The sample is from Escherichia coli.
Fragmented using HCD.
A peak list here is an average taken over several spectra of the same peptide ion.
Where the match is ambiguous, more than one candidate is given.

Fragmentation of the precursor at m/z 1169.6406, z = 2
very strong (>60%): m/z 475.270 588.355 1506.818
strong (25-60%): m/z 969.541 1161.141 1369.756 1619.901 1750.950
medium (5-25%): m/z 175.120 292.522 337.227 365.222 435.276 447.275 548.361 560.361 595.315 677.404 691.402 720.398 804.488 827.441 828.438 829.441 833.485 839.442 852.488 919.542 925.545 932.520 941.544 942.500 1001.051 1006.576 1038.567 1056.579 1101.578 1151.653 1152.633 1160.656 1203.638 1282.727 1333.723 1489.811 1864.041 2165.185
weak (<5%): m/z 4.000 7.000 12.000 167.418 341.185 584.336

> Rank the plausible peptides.
Q[-17.0265]LLHLMIHSLYSNKEIFLR [secure]

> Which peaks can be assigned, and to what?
{"175.120": "y1", "435.276": "y3", "548.361": "y4", "677.404": "y5", "919.542": "y7", "1006.576": "y8", "1282.727": "y10", "1369.756": "y11", "1506.818": "y12", "1619.901": "y13", "1750.950": "y14", "1864.041": "y15", "932.520": "y15^2", "1001.051": "y16^2", "475.270": "b4", "588.355": "b5", "969.541": "b8", "1056.579": "b9", "1038.567": "b9-18", "1151.653": "b10-18", "1152.633": "b10-17", "447.275": "a4", "560.361": "a5", "941.544": "a8", "1160.656": "p-18^2", "1161.141": "p-17^2"}

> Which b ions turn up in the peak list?
b4, b5, b8 and b9.

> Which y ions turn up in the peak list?
y1, y3, y4, y5, y7, y8, y10, y11, y12, y13, y14, y15 and y16.

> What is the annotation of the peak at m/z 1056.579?
What appears at m/z 1056.579 is b9, namely the first 9 residues (QLLHLMIHS), charge 1+.